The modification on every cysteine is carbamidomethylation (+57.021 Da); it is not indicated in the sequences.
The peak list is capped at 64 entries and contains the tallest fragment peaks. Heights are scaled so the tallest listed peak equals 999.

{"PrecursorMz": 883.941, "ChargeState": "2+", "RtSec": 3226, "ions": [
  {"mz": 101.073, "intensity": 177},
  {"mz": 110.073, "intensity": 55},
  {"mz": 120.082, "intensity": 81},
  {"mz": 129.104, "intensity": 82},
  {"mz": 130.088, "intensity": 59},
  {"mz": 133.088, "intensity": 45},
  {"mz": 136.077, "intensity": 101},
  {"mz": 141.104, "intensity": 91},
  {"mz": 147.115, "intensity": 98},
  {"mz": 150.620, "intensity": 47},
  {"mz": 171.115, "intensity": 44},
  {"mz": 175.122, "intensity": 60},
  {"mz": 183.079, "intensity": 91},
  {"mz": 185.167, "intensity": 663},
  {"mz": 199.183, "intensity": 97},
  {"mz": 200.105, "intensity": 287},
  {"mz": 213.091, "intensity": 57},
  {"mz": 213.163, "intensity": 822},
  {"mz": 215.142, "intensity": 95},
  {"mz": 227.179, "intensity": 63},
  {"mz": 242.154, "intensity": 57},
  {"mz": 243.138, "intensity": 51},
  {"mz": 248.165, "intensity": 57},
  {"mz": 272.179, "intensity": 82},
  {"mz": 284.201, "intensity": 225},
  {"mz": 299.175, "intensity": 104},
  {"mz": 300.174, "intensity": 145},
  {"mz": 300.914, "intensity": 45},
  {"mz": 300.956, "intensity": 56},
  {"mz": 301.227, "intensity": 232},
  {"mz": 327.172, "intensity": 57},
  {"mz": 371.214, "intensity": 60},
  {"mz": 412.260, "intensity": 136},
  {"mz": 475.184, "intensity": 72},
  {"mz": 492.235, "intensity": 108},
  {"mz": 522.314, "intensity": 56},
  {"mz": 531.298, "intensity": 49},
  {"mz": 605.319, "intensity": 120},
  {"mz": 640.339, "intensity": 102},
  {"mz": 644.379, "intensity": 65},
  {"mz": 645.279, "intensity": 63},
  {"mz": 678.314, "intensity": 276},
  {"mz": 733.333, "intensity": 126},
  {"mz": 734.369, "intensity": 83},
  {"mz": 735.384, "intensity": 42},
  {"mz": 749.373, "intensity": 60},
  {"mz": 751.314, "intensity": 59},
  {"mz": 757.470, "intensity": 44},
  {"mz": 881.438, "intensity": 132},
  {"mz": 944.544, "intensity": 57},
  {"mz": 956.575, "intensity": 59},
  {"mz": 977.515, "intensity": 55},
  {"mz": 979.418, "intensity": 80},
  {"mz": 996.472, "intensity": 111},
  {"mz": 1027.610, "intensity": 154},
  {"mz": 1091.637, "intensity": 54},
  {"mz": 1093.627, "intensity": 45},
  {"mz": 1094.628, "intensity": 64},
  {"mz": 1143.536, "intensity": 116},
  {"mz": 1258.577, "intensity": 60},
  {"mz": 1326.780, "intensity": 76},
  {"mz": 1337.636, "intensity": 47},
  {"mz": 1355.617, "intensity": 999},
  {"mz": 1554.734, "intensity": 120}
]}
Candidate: IVAQPDFDFEIDETK (prob. 99%)
Modifications: none; Calculated mass: 1765.8410 Da; Matched intensity: 64%; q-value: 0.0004; Protein: 6-phospho-beta-glucosidase (RAK27_02795, A0AAW9JQ21); Species: Carnobacterium maltaromaticum; Residues the ladder does not order: I1-V2, P5-D6, D12-E13
Annotation: 101.073 [imm(Q)], 120.082 [imm(F)], 129.104 [y1-H2O], 130.088 [y1-NH3], 147.115 [y1], 171.115 [int VA], 185.167 [a2], 200.105 [int AQ], 213.091 [int PD], 213.163 [b2], 215.142 [int EI-CO], 243.138 [int EI], 248.165 [y2], 284.201 [b3], 299.175 [int VAQ], 412.260 [b4], 492.235 [y4], 605.319 [y5], 678.314 [y11++], 733.333 [y12-H2O++], 734.369 [y6], 881.438 [y7], 996.472 [y8], 1143.536 [y9], 1355.617 [y11]

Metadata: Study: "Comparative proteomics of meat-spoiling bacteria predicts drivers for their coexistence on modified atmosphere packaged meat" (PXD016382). The sample: material: bacterial cells; medium: meat simulation medium; time: exponential growth phase. Peptides were generated by digestion with trypsin. MS2 spectra: HCD, acquired on Q Exactive HF-X.